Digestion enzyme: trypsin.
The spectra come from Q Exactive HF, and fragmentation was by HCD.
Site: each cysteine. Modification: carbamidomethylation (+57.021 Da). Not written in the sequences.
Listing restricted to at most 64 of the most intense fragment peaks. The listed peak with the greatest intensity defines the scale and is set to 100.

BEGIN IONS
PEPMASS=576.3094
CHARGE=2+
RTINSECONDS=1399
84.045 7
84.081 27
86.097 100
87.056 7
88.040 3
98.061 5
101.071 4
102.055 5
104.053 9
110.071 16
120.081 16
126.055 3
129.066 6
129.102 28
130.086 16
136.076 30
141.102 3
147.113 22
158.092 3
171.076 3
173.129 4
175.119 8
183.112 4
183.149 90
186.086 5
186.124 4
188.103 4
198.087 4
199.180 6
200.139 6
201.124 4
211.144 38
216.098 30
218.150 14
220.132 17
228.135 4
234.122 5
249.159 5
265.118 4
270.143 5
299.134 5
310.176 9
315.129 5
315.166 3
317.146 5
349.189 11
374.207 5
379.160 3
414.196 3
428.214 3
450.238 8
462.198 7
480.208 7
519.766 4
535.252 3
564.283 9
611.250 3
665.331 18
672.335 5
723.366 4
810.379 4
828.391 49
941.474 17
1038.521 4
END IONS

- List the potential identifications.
  IPIYTNTMAK (prob. 0.99)

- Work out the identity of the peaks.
  y1	147.113
y2	218.150
y3	349.189
y4	450.238
y5	564.283
y6	665.331
y7	828.391
y8	941.474
y9	1038.521
y9^2	519.766
b2	211.144
y1-H2O	129.102
y1-NH3	130.086
y2-H2O	200.139
y2-NH3	201.124
y7-H2O	810.379
a2	183.149
internal-TN-CO	188.103
internal-TN-H2O	198.087
internal-TN	216.098
internal-YT	265.118
internal-TNT-H2O	299.134
internal-TNT	317.146
internal-PIY	374.207
internal-YTN	379.160
internal-YTNT	480.208
Imm-K-NH3	84.081
Imm-L/I	86.097
Imm-N	87.056
Imm-M	104.053
Imm-Y	136.076